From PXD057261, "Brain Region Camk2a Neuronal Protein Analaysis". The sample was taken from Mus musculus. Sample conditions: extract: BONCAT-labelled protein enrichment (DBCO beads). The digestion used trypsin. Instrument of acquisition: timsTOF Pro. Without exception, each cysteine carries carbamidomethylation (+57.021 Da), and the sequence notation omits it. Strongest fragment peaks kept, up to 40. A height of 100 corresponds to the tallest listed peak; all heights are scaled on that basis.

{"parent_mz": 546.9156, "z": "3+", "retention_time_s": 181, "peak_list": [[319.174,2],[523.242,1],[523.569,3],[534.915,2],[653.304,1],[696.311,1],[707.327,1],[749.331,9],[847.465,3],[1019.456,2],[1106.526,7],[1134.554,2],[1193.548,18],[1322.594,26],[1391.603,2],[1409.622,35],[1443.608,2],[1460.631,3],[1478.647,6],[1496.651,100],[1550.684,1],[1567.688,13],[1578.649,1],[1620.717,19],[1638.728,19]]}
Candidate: AASSESSGDREKDSGR - fairly high, 90%
Modified residues: none
Molecular formula: C61H103N23O30
Monoisotopic mass: 1637.7241 Da
Share of listed intensity explained: 82%
Bonds covered: 7 of 15
Protein match: Splicing factor 3B subunit 2 (Sf3b2, Q3UJB0)
Position in protein: 324-339
Neutral mass: 1637.725 Da
Order taken from the database: S7-D13, S14-R16
Fragment assignments: 319.17 [y3] | 696.31 [y13-H2O++] | 1106.53 [y10] | 1193.55 [y11] | 1322.59 [y12] | 1391.60 [y13-H2O] | 1409.62 [y13] | 1478.65 [y14-H2O] | 1496.65 [y14] | 1550.68 [y15-NH3] | 1567.69 [y15] | 1638.73 [prec]